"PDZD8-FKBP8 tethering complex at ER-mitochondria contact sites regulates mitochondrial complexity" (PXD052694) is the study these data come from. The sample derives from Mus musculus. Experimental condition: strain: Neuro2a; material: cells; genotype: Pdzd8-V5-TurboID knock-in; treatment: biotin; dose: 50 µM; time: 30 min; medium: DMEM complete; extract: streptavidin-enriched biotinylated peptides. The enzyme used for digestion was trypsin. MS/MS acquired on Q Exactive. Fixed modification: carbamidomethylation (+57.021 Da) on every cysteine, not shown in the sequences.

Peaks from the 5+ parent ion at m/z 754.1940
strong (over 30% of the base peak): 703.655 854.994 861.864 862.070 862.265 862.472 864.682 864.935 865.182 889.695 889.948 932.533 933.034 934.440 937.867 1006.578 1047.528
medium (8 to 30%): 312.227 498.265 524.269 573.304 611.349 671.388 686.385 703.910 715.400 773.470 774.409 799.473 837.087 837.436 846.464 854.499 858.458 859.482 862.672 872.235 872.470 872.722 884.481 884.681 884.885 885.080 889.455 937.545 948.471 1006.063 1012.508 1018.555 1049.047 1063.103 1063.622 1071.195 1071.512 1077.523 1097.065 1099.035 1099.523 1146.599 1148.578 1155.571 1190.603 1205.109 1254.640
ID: VLVPEHEKDVLEWVACVRSNFLVLCYLHDVK
Conf.: 90%
Theoretical neutral mass: 3765.9375 Da
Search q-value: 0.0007
Species: Mus musculus
Neutral mass: 3765.934 Da
Order not fixed by the main ion series: V1-V3, P4-K8, L11-W13, A15-F21, L22-L24, H28-K31
Interpreted peaks: 1047.528 is b9+, 934.440 is y7+, 932.533 is b8+, 1146.599 is b10+, 774.409 is y6+, 524.269 is b9++, 837.436 is b14++, 1097.065 is y18++, 498.265 is y4+, 1254.640 is b21++, 312.227 is b3+, 611.349 is y5+